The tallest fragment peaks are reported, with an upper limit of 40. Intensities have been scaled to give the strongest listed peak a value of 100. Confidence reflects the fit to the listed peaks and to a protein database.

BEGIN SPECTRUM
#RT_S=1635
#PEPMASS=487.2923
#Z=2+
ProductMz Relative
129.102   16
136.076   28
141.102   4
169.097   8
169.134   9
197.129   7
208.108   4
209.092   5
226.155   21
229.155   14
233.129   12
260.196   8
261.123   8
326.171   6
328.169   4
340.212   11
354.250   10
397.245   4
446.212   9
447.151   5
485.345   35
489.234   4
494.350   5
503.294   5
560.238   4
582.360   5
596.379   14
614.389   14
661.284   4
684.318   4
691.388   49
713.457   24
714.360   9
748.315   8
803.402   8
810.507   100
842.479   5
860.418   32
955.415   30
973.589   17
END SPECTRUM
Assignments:
260.196: y2 +KL
485.345: y4 +PK
614.389: y5 +E
713.457: y6 +V
810.507: y7 +P
261.123: b2 +YP
489.234: b4 +VE
842.479: b7 +PKK
596.379: y5-H2O
397.245: y7-NH3^2
233.129: a2
169.134: int(PV-CO)
197.129: int(PV)
226.155: int(PK)
326.171: int(PVE)
354.250: int(PKK)
136.076: imm. Y
First choice: YPVEPKKL 99%
PTMs: none | Monoisotopic mass: 972.5644 Da | Cleavages seen: 6 of 7 | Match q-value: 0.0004 | Species: Homo sapiens | Neutral mass: 972.570 Da

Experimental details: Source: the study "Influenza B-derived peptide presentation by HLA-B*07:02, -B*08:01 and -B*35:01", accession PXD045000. The sample originates from Homo sapiens. The sample: strain: C1R.B*35:01; material: B-lymphoblastoid cells; genotype: transfected with HLA-B*35:01; treatment: uninfected; extract: HLA class I peptides immunopurified with W6/32 antibody; fraction: pool 2. Peptides analyzed as is, no protease digest. Instrument | Q Exactive.